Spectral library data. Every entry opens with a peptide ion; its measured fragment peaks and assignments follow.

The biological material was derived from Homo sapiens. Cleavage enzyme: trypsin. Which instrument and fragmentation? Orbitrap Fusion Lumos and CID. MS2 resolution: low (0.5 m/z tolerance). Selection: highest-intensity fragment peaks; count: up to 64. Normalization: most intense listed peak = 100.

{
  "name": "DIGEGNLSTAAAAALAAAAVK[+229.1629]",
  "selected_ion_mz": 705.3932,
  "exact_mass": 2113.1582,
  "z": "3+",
  "MZ": [375.28, 376.29, 377.34, 415.23, 457.38, 474.35, 475.34, 476.31, 528.34, 540.20, 545.36, 546.35, 547.32, 586.25, 599.52, 617.41, 618.39, 621.91, 635.30, 637.94, 656.01, 669.39, 670.36, 674.88, 677.47, 678.40, 679.15, 682.31, 684.69, 687.19, 688.40, 689.31, 693.82, 696.55, 713.99, 715.23, 728.57, 740.28, 749.50, 755.94, 759.53, 764.06, 776.02, 785.04, 786.17, 811.51, 812.57, 815.18, 820.39, 820.99, 852.08, 861.14, 870.06, 870.89, 871.65, 934.73, 941.39, 942.61, 943.71, 958.35, 1100.41, 1171.64, 1225.70, 1242.60],
  "int": [2, 55, 4, 2, 4, 2, 64, 7, 2, 2, 1, 32, 4, 4, 2, 15, 3, 11, 1, 2, 1, 2, 2, 1, 2, 10, 2, 2, 1, 4, 7, 2, 3, 2, 24, 2, 2, 2, 56, 2, 3, 1, 5, 100, 4, 4, 3, 1, 84, 48, 1, 3, 96, 9, 1, 2, 2, 1, 6, 2, 1, 1, 1, 2],
  "ann": ["", "y1", "y1 isotope", "", "y2-H2O", "", "y2", "y2 isotope", "y3-H2O", "", "", "y3", "y3 isotope", "b6", "", "y4", "y4 isotope", "b14++", "", "", "", "", "", "", "", "b15++", "", "b7-NH3", "", "", "y5", "y5 isotope", "", "", "b16++", "", "", "", "b17++", "y15-H2O++", "y6", "", "b18-H2O++", "b18++", "", "b19-H2O++", "", "", "b19++", "", "", "b20-H2O++", "b20++", "", "", "", "", "", "", "", "", "", "", "b14"]
}
Chance of being right: 99%

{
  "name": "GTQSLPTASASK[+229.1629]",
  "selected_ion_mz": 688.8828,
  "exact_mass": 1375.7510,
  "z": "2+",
  "MZ": [223.08, 230.19, 306.12, 323.24, 324.15, 341.24, 376.23, 434.16, 435.13, 445.72, 451.31, 452.20, 459.26, 463.35, 469.18, 470.08, 487.20, 488.22, 502.56, 534.33, 560.36, 610.10, 611.09, 621.37, 622.55, 640.02, 662.52, 667.18, 670.93, 671.92, 679.96, 738.39, 756.39, 843.45, 872.55, 889.62, 890.54, 891.55, 892.41, 896.34, 900.60, 914.50, 983.65, 1001.56, 1003.59, 1090.69, 1218.91, 1219.91, 1220.93, 1221.85, 1223.03],
  "int": [1, 1, 3, 2, 3, 1, 4, 9, 1, 3, 4, 6, 3, 7, 21, 2, 15, 1, 1, 3, 2, 2, 1, 11, 2, 4, 1, 2, 2, 1, 7, 3, 4, 1, 2, 1, 100, 16, 1, 3, 1, 3, 1, 2, 2, 2, 1, 3, 2, 2, 1],
  "ann": ["", "", "", "", "", "", "y1", "", "", "y7++", "", "", "a5", "y2", "b5-H2O", "b5-H2O isotope", "b5", "b5 isotope", "", "y3", "", "y10++", "", "y4", "y4 isotope", "", "", "", "", "", "parent-H2O++", "b8-H2O", "b8", "b9", "y7-H2O", "", "y7", "y7 isotope", "", "b10-H2O", "", "b10", "", "", "", "y9", "", "", "", "", ""]
}
Chance of being right: 99%